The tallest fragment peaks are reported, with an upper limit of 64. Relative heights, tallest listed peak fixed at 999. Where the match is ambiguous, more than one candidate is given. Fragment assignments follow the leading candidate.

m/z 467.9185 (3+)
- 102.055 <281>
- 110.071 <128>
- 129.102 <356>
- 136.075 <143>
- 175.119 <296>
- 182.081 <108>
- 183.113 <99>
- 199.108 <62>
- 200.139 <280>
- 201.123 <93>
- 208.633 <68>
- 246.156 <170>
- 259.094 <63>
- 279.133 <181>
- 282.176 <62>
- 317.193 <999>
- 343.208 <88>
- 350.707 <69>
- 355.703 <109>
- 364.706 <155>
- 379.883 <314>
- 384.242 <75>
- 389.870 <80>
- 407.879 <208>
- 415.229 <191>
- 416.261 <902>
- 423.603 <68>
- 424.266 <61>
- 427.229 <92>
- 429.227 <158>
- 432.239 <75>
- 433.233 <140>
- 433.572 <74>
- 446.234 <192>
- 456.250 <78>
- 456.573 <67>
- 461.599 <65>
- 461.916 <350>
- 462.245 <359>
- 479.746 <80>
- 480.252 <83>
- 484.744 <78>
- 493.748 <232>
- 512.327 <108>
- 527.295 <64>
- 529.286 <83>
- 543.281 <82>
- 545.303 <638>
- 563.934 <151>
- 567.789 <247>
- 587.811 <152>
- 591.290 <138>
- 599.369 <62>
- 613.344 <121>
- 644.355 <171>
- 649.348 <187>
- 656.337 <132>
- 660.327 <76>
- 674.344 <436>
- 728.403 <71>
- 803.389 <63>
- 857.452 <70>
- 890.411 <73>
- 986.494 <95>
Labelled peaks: 102.055 is imm E, 175.119 is y1, 200.139 is a2, 208.633 is y4 2+, 246.156 is y2, 259.094 is int(EE), 317.193 is y3, 355.703 is b6-H2O 2+, 364.706 is b6 2+, 416.261 is y4, 429.227 is b7 2+, 461.916 is prec-H2O 3+, 462.245 is prec-NH3 3+, 484.744 is b8-H2O 2+, 493.748 is b8 2+, 512.327 is b4, 527.295 is y5-H2O, 543.281 is b9 2+, 545.303 is y5, 587.811 is y10 2+, 644.355 is y11 2+, 656.337 is y6-H2O, 674.344 is y6, 728.403 is b6, 803.389 is y7, 857.452 is b7, 986.494 is b8
Top hit: NLRKSEEEVAAR (very strong, 99%)
Mods: none | Monoisotopic mass: 1400.7372 Da | Mass error: -2.5 ppm | Matched intensity: 60% | Source protein: Lactotransferrin (LTF, P02788) | Residues: 349-360 | Organism: Homo sapiens | Measured neutral mass: 1400.734 Da | Order taken from the database: R3-K4

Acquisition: Sample organism: Homo sapiens. Ion dissociation was performed by HCD.